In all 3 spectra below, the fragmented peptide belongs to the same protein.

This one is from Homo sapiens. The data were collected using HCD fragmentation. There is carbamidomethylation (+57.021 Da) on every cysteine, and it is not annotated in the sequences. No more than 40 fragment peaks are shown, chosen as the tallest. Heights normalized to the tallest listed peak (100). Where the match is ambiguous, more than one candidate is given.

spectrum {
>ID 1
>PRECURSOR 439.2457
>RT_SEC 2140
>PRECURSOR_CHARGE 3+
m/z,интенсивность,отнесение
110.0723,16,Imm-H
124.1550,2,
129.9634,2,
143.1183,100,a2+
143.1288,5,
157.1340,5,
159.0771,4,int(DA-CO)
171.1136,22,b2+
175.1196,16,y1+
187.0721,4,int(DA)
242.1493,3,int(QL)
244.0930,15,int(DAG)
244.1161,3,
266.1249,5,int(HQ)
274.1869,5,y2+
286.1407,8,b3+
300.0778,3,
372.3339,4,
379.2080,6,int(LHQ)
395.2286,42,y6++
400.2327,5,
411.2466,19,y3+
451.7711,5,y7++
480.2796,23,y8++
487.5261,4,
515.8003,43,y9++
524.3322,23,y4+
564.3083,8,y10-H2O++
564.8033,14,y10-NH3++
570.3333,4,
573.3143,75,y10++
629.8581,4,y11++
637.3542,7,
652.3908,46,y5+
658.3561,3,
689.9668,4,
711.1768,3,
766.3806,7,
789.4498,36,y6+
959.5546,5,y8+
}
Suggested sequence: GLDAGLHQLHVR - secure, 99%

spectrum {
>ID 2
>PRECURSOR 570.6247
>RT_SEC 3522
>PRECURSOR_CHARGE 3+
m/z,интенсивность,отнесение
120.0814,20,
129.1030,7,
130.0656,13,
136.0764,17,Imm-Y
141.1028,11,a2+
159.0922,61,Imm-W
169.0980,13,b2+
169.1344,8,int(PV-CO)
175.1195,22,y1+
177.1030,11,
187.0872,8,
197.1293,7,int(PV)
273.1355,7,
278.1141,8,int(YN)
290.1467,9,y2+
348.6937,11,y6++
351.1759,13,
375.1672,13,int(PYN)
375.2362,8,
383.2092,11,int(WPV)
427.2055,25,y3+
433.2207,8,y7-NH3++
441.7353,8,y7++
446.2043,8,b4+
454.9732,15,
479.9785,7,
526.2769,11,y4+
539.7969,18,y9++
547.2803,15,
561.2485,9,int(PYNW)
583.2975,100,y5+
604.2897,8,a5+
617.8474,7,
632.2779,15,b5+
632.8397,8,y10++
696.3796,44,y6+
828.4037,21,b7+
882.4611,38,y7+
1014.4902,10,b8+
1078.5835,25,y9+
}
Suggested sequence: APYNWPVWLGVHDR - secure, 99%

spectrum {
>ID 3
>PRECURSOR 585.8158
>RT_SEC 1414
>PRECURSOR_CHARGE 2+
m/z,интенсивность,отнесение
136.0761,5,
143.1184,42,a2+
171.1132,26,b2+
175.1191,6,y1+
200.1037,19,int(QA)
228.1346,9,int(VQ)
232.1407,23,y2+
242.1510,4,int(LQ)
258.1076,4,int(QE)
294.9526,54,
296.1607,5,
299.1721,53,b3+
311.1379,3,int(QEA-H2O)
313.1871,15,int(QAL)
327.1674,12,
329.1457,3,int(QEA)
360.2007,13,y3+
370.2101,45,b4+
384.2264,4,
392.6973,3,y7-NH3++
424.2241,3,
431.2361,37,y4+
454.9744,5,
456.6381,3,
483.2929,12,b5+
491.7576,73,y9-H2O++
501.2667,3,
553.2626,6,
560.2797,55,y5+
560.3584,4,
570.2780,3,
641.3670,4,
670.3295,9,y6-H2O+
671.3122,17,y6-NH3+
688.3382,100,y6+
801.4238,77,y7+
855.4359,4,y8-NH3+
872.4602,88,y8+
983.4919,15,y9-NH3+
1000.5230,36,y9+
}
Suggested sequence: AVQALQEAQGR - secure, 99%

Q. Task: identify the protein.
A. C-type lectin domain family 11 member A (CLEC11A, Q9Y240).

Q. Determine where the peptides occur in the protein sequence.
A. GLDAGLHQLHVR (117-128), AVQALQEAQGR (156-166), APYNWPVWLGVHDR (232-245).

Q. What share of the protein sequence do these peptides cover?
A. Out of 323 residues, 37; that is 11%.